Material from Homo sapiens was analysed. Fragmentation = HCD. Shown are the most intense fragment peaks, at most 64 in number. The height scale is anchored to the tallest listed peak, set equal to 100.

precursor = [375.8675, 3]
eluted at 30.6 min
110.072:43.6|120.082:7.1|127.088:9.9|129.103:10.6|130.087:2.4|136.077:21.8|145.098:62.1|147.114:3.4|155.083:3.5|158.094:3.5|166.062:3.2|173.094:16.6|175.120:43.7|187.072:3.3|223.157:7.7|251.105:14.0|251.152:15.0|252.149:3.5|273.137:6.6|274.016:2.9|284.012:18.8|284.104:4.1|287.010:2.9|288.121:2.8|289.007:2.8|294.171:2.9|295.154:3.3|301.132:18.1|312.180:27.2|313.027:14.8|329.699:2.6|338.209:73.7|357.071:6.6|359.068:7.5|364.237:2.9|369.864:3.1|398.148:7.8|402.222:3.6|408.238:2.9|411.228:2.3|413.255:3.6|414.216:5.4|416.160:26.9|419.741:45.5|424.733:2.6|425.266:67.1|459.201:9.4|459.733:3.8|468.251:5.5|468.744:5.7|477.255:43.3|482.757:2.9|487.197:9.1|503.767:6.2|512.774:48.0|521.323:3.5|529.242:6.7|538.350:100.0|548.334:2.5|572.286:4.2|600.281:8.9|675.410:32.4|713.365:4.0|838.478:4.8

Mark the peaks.
175.12 is y1; 312.18 is y2; 425.27 is y3; 538.35 is y4; 675.41 is y5; 338.21 is y5^2; 838.48 is y6; 419.74 is y6^2; 477.26 is y7^2; 512.77 is y8^2; 173.09 is b2; 288.12 is b3; 158.09 is y1-NH3; 294.17 is y2-H2O; 295.15 is y2-NH3; 408.24 is y3-NH3; 521.32 is y4-NH3; 329.70 is y5-NH3^2; 411.23 is y6-NH3^2; 468.25 is y7-H2O^2; 468.74 is y7-NH3^2; 503.77 is y8-H2O^2; 155.08 is b2-H2O; 145.10 is a2; 369.86 is precursor-H2O^3; 187.07 is internal AD; 223.16 is internal HL-CO; 251.15 is internal HL; 273.14 is internal YH-CO; 301.13 is internal YH; 364.24 is internal HLL; 414.22 is internal YHL; 416.16 is internal DYH; 487.20 is internal ADYH; 529.24 is internal DYHL; 110.07 is imm H; 136.08 is imm Y

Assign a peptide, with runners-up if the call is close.
TADYHLLHR (99%)